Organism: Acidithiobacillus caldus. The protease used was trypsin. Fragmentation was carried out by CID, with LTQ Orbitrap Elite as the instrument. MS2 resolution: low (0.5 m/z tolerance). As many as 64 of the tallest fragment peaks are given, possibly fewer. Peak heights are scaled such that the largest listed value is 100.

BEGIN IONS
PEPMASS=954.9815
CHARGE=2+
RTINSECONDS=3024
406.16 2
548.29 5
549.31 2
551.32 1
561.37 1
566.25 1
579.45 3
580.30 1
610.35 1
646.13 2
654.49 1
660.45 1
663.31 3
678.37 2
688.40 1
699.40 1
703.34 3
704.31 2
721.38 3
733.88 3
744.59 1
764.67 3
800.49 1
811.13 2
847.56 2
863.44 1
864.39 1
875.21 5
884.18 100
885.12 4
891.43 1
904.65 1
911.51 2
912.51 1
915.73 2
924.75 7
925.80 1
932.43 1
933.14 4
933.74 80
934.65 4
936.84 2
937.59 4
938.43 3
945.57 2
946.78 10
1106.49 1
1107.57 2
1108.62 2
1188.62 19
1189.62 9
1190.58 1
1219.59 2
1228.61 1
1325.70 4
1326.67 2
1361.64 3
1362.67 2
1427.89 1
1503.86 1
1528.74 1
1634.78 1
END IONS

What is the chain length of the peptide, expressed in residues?
Number of residues: 18.

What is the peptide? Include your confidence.
(carb)-VPAATTHPEVSIDAAMQK, probability 85%; another sequence or form, probability 15%

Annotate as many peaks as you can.
y5 at 548.29, y5 isotope at 549.31, y6 at 663.31, b7-H2O at 703.34, b7-H2O isotope at 704.31, b7 at 721.38, y14++ at 764.67, y8 at 863.44, y17++ at 884.18, parent-NH3++ at 946.78, y11 at 1188.62, y11 isotope at 1189.62, y12 at 1325.70, y12 isotope at 1326.67, b13 at 1361.64, b13 isotope at 1362.67, b16 at 1634.78